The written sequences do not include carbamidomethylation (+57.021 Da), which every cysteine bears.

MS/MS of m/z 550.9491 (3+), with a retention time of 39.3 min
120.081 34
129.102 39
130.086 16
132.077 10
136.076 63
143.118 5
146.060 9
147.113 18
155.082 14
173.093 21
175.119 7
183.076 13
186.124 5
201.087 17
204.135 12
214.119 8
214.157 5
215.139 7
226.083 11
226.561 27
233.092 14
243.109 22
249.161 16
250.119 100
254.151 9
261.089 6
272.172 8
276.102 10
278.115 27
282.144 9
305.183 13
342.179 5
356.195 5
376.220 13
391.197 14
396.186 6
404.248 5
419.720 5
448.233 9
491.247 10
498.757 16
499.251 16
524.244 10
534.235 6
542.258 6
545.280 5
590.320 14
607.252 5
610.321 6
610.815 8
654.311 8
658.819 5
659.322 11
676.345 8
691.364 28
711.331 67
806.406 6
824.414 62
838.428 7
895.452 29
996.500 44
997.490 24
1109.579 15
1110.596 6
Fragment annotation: [(147.113, "y1"), (404.248, "y3"), (590.320, "y5"), (691.364, "y6"), (838.428, "y7"), (419.720, "y7(2+)"), (895.452, "y8"), (448.233, "y8(2+)"), (996.500, "y9"), (498.757, "y9(2+)"), (1109.579, "y10"), (676.345, "y12(2+)"), (201.087, "b2"), (542.258, "b5"), (129.102, "y1-H2O"), (130.086, "y1-NH3"), (610.321, "y11-H2O(2+)"), (610.815, "y11-NH3(2+)"), (183.076, "b2-H2O"), (282.144, "b3-H2O"), (396.186, "b4-H2O"), (524.244, "b5-H2O"), (173.093, "a2"), (545.280, "prec-NH3(3+)"), (342.179, "int. VNQ"), (356.195, "int. NQI"), (120.081, "immonium F")]
Possible peptides:
* EAVNQITGFTGEKEK (prob. 99%)
Elemental formula: C71H115N19O26 | Calculated mass: 1649.8261 Da | Share of listed intensity explained: 38% | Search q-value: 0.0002 | Measured neutral mass: 1649.825 Da | Stretches of unproven order: E1-A2, N4-Q5, G11-E12, K13-E14

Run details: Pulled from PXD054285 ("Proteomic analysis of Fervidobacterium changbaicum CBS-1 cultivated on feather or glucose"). The sample under study is from Fervidobacterium changbaicum. Recorded for this sample: strain: CBS-1; genome: CP026721. Enzyme: trypsin. Mass spectrometer used: Orbitrap Exploris 480.